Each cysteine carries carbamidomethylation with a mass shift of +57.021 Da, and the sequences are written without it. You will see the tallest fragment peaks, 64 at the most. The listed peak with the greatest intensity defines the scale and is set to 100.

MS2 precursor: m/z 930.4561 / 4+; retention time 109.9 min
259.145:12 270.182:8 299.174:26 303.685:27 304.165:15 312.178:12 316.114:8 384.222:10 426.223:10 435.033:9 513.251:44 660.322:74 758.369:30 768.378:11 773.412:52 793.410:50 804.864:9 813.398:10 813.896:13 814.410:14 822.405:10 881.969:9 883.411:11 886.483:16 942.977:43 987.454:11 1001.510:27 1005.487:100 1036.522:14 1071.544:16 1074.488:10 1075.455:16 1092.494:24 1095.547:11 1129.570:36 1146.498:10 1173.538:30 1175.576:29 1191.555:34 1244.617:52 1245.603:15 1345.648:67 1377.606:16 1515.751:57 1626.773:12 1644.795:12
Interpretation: GFVQGMTHFSVGEEAASVGAIQGLTDQDIIFSNHR, probability 99%
Molecular formula: C162H248N46O53S | Error: +2.9 ppm | Backbone bonds with an ion: 18 of 34 | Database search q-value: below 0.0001 | Protein: Thiamine pyrophosphate-dependent dehydrogenase E1 component subunit alpha (IGS65_008290, A0AAX1K1M4) | Position in protein: 42-76 | Measured neutral mass: 3717.795 Da | Order not fixed by the main ion series: G1-V3, Q4-S10, G12-E13, E14-A15, A16-V18, G19-I21, G23-L24, H34-R35
Assignments: 312.178 [y2], 426.223 [y3], 513.251 [y4], 660.322 [y5], 773.412 [y6], 886.483 [y7], 1001.510 [y8], 1129.570 [y9], 1244.617 [y10], 1345.648 [y11], 1515.751 [y13], 758.369 [y13++], 822.405 [y14++], 942.977 [y17++], 1071.544 [y20++], 304.165 [b3], 1092.494 [b10], 1191.555 [b11], 1377.606 [b13], 1626.773 [y14-NH3], 813.398 [y14-H2O++], 813.896 [y14-NH3++], 987.454 [b9-H2O], 1074.488 [b10-H2O], 1075.455 [b10-NH3], 1173.538 [b11-H2O], 316.114 [internal GEE]

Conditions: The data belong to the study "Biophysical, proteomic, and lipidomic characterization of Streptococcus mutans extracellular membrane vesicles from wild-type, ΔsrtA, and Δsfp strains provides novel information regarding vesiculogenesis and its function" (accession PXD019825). Sample organism: Streptococcus mutans serotype C. Recorded for this sample: material: cytoplasmic membrane; medium: Terleckyj defined medium; genotype: wild type. The protease here was trypsin. Spectra from Q Exactive HF.